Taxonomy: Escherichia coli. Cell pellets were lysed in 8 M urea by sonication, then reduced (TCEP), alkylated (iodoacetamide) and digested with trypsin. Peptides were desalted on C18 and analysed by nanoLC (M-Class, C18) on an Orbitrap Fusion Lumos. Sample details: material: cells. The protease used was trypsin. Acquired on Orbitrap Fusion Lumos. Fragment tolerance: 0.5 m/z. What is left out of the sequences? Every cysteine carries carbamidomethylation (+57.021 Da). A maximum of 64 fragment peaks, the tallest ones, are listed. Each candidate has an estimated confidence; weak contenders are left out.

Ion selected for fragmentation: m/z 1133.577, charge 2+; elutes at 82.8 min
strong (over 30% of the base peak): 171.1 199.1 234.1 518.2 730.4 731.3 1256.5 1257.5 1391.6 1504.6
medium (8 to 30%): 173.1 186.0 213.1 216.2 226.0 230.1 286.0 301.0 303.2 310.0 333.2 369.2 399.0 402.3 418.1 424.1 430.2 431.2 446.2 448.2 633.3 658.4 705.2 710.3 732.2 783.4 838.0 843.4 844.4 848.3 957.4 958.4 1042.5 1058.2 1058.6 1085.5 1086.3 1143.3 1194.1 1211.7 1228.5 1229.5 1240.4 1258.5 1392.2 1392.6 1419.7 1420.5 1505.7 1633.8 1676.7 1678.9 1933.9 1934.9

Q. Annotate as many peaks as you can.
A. y2 = 234.1, y3 = 333.2, y4 = 448.2, y6 = 633.3, b2 = 199.1, b4 = 518.2, b6 = 730.4, b7 = 843.4, b8 = 957.4, b9 = 1085.5, b11 = 1256.5, b12 = 1419.7, b12^2 = 710.3, b14 = 1633.8, b17 = 1933.9, y4-H2O = 430.2, a2 = 171.1, a12 = 1391.6, b6 13C = 731.3, b11 13C = 1257.5, b12 13C = 1420.5, b17 13C = 1934.9

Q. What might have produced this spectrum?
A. VVYRPDINQGNYLTANDVSK
Est. probability: 99%
Other possibilities: none close

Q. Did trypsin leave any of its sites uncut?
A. The peptide contains none.

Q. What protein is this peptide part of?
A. Outer membrane protein assembly factor BamE (bamE, P0A937), residues 26 to 45.

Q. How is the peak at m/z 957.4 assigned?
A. That's b8 at m/z 957.4, in other words the first 8 residues (VVYRPDIN), charge 1+.

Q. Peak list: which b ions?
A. b2, b4, b6, b7, b8, b9, b11, b12, b14 and b17.